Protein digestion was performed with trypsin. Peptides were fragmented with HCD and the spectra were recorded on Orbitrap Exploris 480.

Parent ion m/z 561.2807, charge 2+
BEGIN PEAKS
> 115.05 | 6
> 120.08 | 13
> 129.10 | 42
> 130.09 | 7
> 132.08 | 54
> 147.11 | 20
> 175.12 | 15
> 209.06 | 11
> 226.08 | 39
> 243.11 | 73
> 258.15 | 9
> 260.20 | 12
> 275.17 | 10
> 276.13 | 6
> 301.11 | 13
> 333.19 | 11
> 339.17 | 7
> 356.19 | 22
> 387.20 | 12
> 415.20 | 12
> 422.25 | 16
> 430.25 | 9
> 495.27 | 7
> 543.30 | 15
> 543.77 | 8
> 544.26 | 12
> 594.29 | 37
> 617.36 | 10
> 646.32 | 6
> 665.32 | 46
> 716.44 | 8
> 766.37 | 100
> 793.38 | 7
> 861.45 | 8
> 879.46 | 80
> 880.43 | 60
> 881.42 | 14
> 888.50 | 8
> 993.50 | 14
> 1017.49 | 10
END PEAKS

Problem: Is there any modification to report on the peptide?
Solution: No modifications to list.

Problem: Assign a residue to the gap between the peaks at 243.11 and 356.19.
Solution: The residue mass of leucine or isoleucine (L/I) is 113.08, which matches the gap of 113.08.

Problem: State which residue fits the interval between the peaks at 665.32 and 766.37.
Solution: For a gap of 101.05, the match is threonine (T), with residue mass 101.05.

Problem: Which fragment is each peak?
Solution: y7 at 766.37; y8 at 879.46; b2 at 243.11; y6 at 665.32; y1-H2O at 129.10; b2-NH3 at 226.08; y5 at 594.29; b3 at 356.19; y1 at 147.11; imm. F at 120.08; y2 at 275.17; y2-NH3 at 258.15; y8-H2O at 861.45; y1-NH3 at 130.09; b3-NH3 at 339.17; internal-FQ at 276.13

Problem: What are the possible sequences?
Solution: NQLTAGDFQK
Probability correct: 90%
Could also be: none